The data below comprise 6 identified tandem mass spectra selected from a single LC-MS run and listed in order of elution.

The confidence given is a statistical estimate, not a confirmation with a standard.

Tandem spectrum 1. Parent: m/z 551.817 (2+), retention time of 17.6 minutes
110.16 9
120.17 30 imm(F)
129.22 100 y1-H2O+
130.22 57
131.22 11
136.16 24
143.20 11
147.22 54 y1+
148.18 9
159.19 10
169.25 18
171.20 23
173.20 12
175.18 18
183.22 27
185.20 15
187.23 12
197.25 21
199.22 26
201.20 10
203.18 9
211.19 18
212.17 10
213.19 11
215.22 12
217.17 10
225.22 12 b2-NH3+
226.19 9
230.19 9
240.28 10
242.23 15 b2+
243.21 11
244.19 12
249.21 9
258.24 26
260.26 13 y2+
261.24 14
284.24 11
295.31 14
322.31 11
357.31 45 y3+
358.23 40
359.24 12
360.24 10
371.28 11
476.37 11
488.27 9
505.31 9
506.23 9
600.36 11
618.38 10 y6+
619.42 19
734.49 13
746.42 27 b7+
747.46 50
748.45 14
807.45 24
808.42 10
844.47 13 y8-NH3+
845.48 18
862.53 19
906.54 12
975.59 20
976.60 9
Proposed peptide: KLQDGGFPIK
Chance of being right: 99%
Other candidates: none close
Bond coverage: 5 of 9

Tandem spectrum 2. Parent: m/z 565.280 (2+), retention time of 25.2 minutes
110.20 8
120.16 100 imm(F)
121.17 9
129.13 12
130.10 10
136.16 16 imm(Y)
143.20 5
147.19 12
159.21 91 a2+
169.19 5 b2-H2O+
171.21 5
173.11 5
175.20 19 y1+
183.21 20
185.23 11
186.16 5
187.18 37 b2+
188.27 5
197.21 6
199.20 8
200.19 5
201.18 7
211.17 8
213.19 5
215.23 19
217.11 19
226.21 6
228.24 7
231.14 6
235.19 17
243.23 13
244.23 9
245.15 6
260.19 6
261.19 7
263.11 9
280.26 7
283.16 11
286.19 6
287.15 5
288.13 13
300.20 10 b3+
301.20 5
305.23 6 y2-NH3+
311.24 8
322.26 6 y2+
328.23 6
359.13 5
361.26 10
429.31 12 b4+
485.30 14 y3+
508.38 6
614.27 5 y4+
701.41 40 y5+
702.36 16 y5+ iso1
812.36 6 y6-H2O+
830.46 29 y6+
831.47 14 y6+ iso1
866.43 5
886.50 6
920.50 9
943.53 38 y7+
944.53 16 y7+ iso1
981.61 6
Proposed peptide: SVLESEYFR
Chance of being right: 99%
Other candidates: none close
Bond coverage: 7 of 8

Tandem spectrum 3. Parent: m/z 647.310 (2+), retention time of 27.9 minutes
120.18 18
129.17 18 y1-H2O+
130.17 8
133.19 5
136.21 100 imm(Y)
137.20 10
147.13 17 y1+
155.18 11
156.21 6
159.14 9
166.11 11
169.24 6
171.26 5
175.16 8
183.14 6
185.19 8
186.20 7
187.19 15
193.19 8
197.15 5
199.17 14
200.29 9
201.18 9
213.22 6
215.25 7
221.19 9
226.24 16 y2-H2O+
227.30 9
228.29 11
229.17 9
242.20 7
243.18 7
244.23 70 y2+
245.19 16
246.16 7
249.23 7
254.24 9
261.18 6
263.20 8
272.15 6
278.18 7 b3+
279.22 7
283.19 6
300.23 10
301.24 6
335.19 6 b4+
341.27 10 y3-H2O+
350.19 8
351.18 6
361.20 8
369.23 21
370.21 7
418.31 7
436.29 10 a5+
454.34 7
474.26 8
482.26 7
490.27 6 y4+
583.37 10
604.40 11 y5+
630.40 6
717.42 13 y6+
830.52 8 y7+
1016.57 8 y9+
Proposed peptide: GGYGEIINMDPK
Chance of being right: 99%
Other candidates: none close
Bond coverage: 8 of 11

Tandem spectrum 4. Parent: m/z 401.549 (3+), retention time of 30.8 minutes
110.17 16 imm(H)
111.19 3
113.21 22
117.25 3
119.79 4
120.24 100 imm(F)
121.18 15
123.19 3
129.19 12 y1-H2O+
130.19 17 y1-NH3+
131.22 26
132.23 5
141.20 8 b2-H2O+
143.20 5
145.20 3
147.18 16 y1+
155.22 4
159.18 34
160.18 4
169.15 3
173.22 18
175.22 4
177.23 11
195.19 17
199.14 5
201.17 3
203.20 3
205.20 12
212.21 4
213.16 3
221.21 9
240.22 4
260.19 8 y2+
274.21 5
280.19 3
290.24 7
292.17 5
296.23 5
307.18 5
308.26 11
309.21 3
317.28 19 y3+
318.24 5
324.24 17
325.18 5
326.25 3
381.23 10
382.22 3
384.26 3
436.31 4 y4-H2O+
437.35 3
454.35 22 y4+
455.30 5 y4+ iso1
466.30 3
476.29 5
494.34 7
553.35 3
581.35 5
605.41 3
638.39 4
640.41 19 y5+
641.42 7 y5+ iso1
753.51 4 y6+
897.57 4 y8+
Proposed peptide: GTFGSIWHGIK
Chance of being right: 99%
Other candidates: none close
Bond coverage: 7 of 10

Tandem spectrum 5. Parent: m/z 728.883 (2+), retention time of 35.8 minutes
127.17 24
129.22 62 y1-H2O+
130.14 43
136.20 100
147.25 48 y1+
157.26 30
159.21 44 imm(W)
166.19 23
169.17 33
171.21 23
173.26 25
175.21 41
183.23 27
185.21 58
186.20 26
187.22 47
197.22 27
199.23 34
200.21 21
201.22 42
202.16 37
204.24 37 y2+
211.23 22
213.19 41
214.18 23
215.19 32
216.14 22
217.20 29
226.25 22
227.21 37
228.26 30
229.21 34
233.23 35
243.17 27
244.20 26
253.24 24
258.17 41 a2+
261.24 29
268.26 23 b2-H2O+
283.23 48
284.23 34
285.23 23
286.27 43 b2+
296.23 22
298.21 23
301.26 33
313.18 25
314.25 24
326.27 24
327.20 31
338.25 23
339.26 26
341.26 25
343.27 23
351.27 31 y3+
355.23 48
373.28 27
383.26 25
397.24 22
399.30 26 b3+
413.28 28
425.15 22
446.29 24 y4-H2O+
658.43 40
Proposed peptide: VWIDHGGVEIFGK
Chance of being right: 99%
Other candidates: none close
Bond coverage: 5 of 12

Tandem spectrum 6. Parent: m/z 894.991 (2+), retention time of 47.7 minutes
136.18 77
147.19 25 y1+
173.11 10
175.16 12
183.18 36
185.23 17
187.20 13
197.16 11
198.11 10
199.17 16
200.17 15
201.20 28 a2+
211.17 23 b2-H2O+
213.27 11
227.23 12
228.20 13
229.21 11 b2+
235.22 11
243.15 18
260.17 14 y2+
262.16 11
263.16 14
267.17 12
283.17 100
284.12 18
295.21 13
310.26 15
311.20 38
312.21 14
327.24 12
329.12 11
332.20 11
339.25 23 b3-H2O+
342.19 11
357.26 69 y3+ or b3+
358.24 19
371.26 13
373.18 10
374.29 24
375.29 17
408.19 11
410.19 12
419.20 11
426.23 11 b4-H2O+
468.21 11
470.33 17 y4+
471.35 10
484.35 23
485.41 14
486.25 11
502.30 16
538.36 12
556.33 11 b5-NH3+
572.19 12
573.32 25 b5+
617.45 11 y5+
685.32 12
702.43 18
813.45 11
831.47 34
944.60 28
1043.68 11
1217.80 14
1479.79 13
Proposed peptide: EVQSESATIQVFLPLK
Chance of being right: 90%
Other candidates: none close
Bond coverage: 6 of 15

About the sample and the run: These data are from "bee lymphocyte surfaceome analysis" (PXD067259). The biological material was derived from Apis mellifera. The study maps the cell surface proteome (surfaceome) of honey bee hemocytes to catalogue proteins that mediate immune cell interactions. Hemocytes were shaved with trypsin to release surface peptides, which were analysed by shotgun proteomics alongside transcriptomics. Experimental condition: material: hemocytes; extract: cell-surface tryptic shaving peptides. Digestion protease: trypsin. The fragmentation method was HCD, and the measurements were made on Orbitrap Exploris 240. Fragment m/z values are accurate only to about 0.5.